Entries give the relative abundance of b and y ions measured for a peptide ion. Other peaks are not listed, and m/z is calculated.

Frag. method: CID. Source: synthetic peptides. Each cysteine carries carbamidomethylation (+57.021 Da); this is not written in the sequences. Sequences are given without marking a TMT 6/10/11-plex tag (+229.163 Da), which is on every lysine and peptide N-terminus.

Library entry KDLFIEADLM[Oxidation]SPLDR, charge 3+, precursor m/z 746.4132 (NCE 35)
695.903 ... 999 b8^2+
602.871 ... 535 b6^2+
351.731 ... 392 b2^2+
481.734 ... 357 y8^2+
538.349 ... 285 b5^2+
638.389 ... 250 b7^2+
1032.060 ... 214 b14^2+
752.445 ... 178 b9^2+
847.434 ... 178 y7
587.428 ... 143 b1
1033.498 ... 143 y9
408.273 ... 107 b3^2+
825.962 ... 107 b10^2+
962.608 ... 107 b4
500.283 ... 71 y4
702.455 ... 71 b2
734.350 ... 71 y6
869.479 ... 71 b11^2+
1162.541 ... 71 y10
1275.771 ... 36 b7

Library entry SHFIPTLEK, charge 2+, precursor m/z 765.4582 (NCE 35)
816.503 ... 999 y5
714.414 ... 599 b4
601.330 ... 350 b3
929.587 ... 200 y6
376.276 ... 110 y1
454.261 ... 110 b2
1076.655 ... 110 y7
1154.641 ... 70 b8
1213.714 ... 60 y8
505.318 ... 50 y2
317.202 ... 40 b1
618.402 ... 40 y3
719.450 ... 40 y4
1025.598 ... 30 b7
607.361 ... 20 y8^2+
912.514 ... 20 b6

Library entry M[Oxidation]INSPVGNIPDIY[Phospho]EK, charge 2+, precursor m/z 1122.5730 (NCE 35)
1073.512 ... 999 y6
1058.550 ... 150 b8
1171.634 ... 140 b9
861.432 ... 120 y4
376.276 ... 60 y1
1357.660 ... 60 y9
748.348 ... 50 y3
887.486 ... 50 b6
976.459 ... 40 y5
1383.714 ... 40 b11
691.365 ... 30 b4
1186.596 ... 30 y7
1553.781 ... 30 y11
377.206 ... 20 b1
490.290 ... 20 b2
604.333 ... 20 b3
1496.798 ... 20 b12
1868.870 ... 20 b14
505.318 ... 10 y2
944.507 ... 10 b7
1300.639 ... 10 y8
1456.729 ... 10 y10
1640.813 ... 10 y12
1754.856 ... 10 y13
1867.940 ... 10 y14

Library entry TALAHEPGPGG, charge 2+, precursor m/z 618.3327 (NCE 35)
852.478 ... 999 b6
384.188 ... 659 y5
230.114 ... 200 y3
723.435 ... 190 b5
580.817 ... 140 b10^2+
503.780 ... 120 b8^2+
586.376 ... 110 b4
287.135 ... 90 y4
426.742 ... 70 b6^2+
475.269 ... 60 b7^2+
515.339 ... 50 b3
513.230 ... 40 y6
1006.552 ... 40 b8
552.306 ... 30 b9^2+
362.221 ... 20 b5^2+
402.255 ... 20 b2
834.410 ... 20 y9
650.289 ... 10 y7

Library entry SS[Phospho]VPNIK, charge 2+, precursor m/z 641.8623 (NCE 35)
700.456 ... 999 y4
799.524 ... 380 y5
376.276 ... 120 y1
484.201 ... 110 b2
317.202 ... 70 b1
603.403 ... 70 y3
907.449 ... 60 b6
489.360 ... 40 y2
794.365 ... 10 b5
966.522 ... 10 y6